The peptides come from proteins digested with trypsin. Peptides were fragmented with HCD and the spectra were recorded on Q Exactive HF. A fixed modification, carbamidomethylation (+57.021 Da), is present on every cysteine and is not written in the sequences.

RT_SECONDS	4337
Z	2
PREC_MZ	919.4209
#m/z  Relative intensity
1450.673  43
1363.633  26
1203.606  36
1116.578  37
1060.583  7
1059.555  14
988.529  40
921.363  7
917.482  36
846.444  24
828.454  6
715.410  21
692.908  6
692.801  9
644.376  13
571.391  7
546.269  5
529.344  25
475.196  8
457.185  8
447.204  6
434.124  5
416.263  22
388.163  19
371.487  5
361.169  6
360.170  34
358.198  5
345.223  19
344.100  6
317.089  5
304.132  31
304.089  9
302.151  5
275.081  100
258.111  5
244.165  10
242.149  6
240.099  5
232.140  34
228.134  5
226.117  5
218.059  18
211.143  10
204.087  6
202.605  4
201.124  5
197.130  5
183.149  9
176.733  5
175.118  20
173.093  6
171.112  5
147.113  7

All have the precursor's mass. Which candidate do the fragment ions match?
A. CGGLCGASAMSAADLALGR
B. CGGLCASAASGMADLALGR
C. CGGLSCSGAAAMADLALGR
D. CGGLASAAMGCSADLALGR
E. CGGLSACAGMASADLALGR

Selected: C, CGGLSCSGAAAMADLALGR.

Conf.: 99%
Fragment assignments: 175.12 y1 +R, 232.14 y2 +G, 345.22 y3 +L, 416.26 y4 +A, 529.34 y5 +L, 644.38 y6 +D, 715.41 y7 +A, 846.44 y8 +M, 917.48 y9 +A, 988.53 y10 +A, 1059.56 y11 +A, 1116.58 y12 +G, 1203.61 y13 +S, 1363.63 y14 +C, 1450.67 y15 +S, 218.06 b2 +CG, 275.08 b3 +G, 388.16 b4 +L, 475.20 b5 +S, 921.36 b10, 457.19 b5-H2O, 360.17 a4, 447.20 a5, 171.11 int GL, 201.12 int LS, 228.13 int GGL, 242.15 int ALG